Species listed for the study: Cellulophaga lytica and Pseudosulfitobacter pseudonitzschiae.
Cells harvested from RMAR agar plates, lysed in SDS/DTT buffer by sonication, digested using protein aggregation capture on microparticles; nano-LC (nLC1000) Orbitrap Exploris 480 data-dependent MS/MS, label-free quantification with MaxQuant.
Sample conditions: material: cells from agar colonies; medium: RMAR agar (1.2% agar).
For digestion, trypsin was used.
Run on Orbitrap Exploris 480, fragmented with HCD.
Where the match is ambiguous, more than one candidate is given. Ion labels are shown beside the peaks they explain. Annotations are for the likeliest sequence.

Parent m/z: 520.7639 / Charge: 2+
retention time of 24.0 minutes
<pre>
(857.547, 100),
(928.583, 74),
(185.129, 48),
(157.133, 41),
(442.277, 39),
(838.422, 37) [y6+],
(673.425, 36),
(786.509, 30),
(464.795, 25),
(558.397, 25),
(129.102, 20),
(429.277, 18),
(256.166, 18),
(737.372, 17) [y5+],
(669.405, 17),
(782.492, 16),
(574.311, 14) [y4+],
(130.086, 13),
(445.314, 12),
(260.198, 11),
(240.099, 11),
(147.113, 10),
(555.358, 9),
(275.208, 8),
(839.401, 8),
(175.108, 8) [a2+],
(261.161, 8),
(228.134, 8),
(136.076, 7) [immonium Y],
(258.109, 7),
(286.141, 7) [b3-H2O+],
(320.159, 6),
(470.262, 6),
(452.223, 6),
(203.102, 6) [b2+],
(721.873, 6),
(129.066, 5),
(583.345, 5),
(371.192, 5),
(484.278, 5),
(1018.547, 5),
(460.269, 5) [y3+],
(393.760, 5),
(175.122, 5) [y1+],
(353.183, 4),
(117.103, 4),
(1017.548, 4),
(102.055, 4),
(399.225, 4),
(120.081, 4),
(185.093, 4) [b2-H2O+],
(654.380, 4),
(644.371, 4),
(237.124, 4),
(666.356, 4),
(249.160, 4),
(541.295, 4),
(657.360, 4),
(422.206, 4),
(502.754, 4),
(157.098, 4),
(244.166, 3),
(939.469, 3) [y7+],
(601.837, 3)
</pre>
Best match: TTTYNWVR [0.90]
PTMs: none; Molecular formula: C47H69N13O14; Calculated mass: 1039.5087 Da; Precursor error: +4.4 ppm; Explained intensity: 13%; Backbone bonds with an ion: 6 of 7; Protein match: Glycoside hydrolase family 16 (Celly_0436, F0R9E9); Species: Cellulophaga lytica; Residues the ladder does not order: W6-V7
Likely co-fragmented peptide: IAALDIGIKK/2 at m/z 521.34, with y1+ 147.113, b2+ 185.129, b3+ 256.166, y2+ 275.208, y4+ 445.314, b5+ 484.278, y5+ 558.397, b7+ 654.380, y6+ 673.425, y7+ 786.509, y8+ 857.547, y9+ 928.583